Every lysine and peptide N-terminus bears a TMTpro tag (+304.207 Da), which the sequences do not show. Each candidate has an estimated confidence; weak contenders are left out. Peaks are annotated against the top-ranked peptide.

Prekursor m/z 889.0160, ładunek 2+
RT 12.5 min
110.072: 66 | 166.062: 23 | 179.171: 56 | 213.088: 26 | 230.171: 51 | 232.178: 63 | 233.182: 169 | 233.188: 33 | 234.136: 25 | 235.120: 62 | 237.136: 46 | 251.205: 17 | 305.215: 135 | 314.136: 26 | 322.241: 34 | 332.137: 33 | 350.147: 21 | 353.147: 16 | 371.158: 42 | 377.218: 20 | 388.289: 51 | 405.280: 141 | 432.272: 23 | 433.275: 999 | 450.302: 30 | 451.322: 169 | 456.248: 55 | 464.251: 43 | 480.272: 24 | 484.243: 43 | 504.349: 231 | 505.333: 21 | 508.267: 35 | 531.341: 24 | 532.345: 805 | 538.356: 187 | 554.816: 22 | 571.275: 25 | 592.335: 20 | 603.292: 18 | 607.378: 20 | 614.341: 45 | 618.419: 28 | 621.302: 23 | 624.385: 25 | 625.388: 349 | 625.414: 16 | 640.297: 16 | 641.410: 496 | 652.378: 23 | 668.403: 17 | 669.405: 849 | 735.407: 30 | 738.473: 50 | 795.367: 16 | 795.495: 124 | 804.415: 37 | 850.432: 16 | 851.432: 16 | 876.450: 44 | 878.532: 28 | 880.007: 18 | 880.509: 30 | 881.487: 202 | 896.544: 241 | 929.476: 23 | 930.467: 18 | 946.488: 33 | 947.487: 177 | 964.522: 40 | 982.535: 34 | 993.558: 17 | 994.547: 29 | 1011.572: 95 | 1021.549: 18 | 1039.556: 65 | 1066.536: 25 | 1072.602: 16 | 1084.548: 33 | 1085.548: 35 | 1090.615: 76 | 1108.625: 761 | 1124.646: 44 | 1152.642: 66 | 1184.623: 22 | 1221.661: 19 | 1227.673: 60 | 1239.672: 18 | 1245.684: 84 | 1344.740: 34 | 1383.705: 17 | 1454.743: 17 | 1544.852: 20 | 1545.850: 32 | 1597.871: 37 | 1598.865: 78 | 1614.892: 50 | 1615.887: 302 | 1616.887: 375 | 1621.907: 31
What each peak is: 451.322 -> y1+ +K | 538.356 -> y2+ +S | 625.388 -> y3+ +S | 738.473 -> y4+ +I | 795.495 -> y5+ +G | 896.544 -> y6+ +T | 1011.572 -> y7+ +D | 1108.625 -> y8+ +P | 554.816 -> y8++ | 1245.684 -> y9+ +H | 433.275 -> b1+ +Q | 532.345 -> b2+ +V | 669.405 -> b3+ +H | 881.487 -> b5+ +PD | 982.535 -> b6+ +T | 1039.556 -> b7+ +G | 1152.642 -> b8+ +I | 1239.672 -> b9+ +S | 607.378 -> y3-H2O+ | 878.532 -> y6-H2O+ | 993.558 -> y7-H2O+ | 994.547 -> y7-NH3+ | 1090.615 -> y8-H2O+ | 1227.673 -> y9-H2O+ | 614.341 -> y9-H2O++ | 652.378 -> b3-NH3+ | 964.522 -> b6-H2O+ | 1021.549 -> b7-H2O+ | 1221.661 -> b9-H2O+ | 405.280 -> a1+ | 504.349 -> a2+ | 641.410 -> a3+ | 1124.646 -> a8+ | 880.007 -> prec-H2O++ | 880.509 -> prec-NH3++ | 213.088 -> int. PD | 235.120 -> int. HP | 237.136 -> int. VH | 314.136 -> int. PDT | 350.147 -> int. HPD | 371.158 -> int. PDTG | 484.243 -> int. PDTGI | 571.275 -> int. PDTGIS | 110.072 -> imm(H) | 305.215 -> cleaved tag
Likeliest peptide: QVHPDTGISSK (0.99)
Modified residues: only the fixed ones | Bond coverage: 10 of 10 | Neutral mass: 1776.017 Da | Order not fixed by the main ion series: none

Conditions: Origin (species): Mus musculus. Conditions of this sample: run type: fraction series; material: white adipose tissue; fraction: basic pH reverse phase fraction 26. Proteolysis: trypsin. Setup: Q Exactive HF, HCD.